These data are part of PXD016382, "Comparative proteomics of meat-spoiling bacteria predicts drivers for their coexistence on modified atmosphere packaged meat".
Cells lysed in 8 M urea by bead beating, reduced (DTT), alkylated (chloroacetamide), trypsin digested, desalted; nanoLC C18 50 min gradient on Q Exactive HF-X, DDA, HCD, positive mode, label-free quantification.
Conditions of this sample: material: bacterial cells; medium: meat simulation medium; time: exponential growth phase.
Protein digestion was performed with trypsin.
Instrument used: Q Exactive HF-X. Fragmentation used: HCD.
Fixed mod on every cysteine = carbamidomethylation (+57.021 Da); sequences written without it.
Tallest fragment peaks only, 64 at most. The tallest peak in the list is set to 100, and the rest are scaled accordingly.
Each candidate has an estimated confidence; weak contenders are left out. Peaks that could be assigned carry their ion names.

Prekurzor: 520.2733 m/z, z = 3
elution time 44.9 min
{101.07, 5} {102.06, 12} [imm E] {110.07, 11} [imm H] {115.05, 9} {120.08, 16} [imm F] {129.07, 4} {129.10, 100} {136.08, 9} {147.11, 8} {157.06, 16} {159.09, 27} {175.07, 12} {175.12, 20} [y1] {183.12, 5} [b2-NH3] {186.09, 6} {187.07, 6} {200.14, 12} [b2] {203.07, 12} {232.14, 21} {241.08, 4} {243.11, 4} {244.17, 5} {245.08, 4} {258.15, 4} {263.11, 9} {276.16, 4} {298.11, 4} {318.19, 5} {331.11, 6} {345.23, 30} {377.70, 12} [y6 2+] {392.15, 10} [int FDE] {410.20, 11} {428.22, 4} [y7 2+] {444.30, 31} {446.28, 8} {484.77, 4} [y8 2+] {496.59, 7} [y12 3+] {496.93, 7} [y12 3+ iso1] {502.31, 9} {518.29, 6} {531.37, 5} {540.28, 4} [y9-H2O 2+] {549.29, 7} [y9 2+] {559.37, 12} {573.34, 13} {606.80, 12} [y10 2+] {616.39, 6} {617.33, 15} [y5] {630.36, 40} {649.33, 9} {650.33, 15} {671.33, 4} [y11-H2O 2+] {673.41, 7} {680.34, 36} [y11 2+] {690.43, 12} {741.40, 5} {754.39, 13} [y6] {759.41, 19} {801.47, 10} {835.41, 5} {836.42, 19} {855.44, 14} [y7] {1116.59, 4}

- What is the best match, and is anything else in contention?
  AKFDELTHDLVDR
Confidence: confident, 99%
Other candidates: n/a
Further peaks fit a co-eluting peptide: KLGFIGGQEGEVIGR (3+, m/z 520.63): 232.14 (y2), 345.23 (y3), 444.30 (y4), 446.28 (b4), 559.37 (b5), 573.34 (y5), 616.39 (b6), 630.36 (y6), 673.41 (b7), 759.41 (y7), 801.47 (b8), 1116.59 (b11)